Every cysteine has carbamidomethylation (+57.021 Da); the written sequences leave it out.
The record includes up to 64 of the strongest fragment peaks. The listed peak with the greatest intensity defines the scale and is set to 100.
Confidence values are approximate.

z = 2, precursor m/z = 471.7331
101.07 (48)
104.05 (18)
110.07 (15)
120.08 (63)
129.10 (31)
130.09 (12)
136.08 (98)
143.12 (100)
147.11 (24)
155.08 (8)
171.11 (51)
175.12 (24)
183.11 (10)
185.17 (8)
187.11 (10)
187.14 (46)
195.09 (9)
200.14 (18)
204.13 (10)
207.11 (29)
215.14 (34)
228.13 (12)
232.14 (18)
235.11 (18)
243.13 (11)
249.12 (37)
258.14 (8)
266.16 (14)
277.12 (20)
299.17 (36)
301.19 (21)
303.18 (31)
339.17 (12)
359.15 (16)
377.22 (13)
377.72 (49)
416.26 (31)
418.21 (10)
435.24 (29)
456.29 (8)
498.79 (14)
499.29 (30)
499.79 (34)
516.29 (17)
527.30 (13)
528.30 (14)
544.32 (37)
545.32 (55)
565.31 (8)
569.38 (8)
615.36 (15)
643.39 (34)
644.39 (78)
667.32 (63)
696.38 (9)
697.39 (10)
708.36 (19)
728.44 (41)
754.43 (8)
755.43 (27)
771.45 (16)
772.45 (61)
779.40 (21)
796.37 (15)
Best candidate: YAADVFEK
How sure: 0.90
Mods: none | Monoisotopic mass: 941.4494 Da | Error: +2.3 ppm | Explained intensity: 19% | Observed mass: 941.452 Da
Annotated peaks: {"136.08": "Y immonium", "120.08": "F immonium", "129.10": "y(1)-H2O", "207.11": "a(2)", "147.11": "y(1)", "779.40": "y(7)", "708.36": "y(6)", "235.11": "b(2)", "130.09": "y(1)-NH3", "258.14": "y(2)-H2O"}

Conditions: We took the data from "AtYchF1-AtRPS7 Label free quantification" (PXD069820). Organism of origin: Arabidopsis thaliana. Sample details: material: whole seedlings; time: 11 days old. The protein sample was treated with trypsin for digestion. Setup: Orbitrap Fusion Lumos, HCD.